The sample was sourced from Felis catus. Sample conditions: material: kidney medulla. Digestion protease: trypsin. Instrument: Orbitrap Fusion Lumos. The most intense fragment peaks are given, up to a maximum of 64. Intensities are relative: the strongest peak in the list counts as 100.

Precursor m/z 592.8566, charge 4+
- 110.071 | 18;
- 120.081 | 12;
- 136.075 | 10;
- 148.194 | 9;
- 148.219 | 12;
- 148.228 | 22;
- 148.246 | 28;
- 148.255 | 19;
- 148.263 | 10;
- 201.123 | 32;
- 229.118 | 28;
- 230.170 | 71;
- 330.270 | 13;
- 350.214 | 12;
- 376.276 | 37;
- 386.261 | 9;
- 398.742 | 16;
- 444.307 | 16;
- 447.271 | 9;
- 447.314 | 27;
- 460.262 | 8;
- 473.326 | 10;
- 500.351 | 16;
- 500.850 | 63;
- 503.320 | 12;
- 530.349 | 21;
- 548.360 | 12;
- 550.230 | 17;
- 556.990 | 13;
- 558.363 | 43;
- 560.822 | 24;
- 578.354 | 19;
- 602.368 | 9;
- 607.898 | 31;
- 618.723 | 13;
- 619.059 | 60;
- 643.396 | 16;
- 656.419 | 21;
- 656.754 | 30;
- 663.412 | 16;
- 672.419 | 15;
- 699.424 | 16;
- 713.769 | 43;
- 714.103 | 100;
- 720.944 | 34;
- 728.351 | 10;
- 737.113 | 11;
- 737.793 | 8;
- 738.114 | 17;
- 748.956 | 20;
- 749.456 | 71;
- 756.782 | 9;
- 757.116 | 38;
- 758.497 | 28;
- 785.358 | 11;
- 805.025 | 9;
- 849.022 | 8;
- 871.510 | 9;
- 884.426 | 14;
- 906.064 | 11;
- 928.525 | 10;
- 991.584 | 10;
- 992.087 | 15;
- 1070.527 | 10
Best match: VEGDLK[+229.1629]GPEVDIK[+229.1629]GPK[+229.1629]
Confidence: 99%
Mods: a TMT 6/10/11-plex tag on K6, a TMT 6/10/11-plex tag on K13 and a TMT 6/10/11-plex tag on K16; Chemical formula: C98[13C]12H185N22[15N]3O31; Calculated monoisotopic mass: 2367.3982 Da; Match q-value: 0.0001; Protein: AHNAK nucleoprotein (AHNAK, A0ABI8ARF9); Species: Felis catus; Precursor neutral mass: 2367.397 Da; Order not fixed by the main ion series: G3-D4
Fragment ions:
* 376.28 = y1
* 473.33 = y2
* 530.35 = y3
* 444.31 = y4++
* 500.85 = y5++
* 558.36 = y6++
* 607.90 = y7++
* 672.42 = y8++
* 720.94 = y9++
* 749.46 = y10++
* 619.06 = y11+++
* 656.75 = y12+++
* 714.10 = y14+++
* 757.12 = y15+++
* 229.12 = b2
* 871.51 = b6
* 928.53 = b7
* 663.41 = y8-H2O++
* 201.12 = a2
* 643.40 = int(GDLK[+229.1629])
* 230.17 = intact tag